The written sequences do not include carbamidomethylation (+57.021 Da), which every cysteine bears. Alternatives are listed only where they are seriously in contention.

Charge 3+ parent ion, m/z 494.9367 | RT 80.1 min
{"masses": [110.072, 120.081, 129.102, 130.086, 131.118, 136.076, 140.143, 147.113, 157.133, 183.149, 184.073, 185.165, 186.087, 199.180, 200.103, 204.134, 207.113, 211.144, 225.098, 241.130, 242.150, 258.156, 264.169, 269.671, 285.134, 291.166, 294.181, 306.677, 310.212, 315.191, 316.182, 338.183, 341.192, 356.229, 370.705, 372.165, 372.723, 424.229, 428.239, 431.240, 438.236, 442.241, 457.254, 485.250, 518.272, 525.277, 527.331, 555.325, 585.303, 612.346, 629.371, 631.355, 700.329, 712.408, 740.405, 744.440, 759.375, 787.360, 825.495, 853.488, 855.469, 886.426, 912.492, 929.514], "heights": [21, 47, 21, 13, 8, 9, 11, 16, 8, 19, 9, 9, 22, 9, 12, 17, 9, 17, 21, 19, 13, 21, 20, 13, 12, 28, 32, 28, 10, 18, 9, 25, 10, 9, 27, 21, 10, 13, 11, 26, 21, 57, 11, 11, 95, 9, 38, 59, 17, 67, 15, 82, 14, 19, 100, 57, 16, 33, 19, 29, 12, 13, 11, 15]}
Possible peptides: {"IQK(gg)LVSDFFSGK": 0.99}
Modifications: a diglycine remnant of ubiquitin on K3; Calculated mass: 1481.7878 Da; Matched intensity: 17%; Bonds covered: 9 of 11; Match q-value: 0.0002; Protein: Transcriptional coregulator SSA1 (A0A0F7SQV1); Location: 346-357; Taxon: Phaffia rhodozyma; Measured neutral mass: 1481.788 Da
Fragment matches:
120.081,immonium F
129.102,y1-H2O
130.086,y1-NH3
147.113,y1
204.134,y2
242.150,b2
291.166,y3
438.236,y4
585.303,y5
700.329,y6
787.360,y7
886.426,y8
Apparently also in the isolation window: TRPSIGQLISHFK, charge 3, m/z 495.28; its peaks: b2 258.156, y2 294.181, y3 431.240, b4 442.241, y4 518.272, b5 555.325, b6 612.346, y5 631.355, b7 740.405, y6 744.440, b8 853.488, y8 929.514

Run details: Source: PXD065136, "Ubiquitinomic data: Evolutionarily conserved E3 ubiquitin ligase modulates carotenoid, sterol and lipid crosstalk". Source species: Phaffia rhodozyma. The proteins were cleaved with trypsin. Instrument: Q Exactive HF-X (fragmentation by HCD).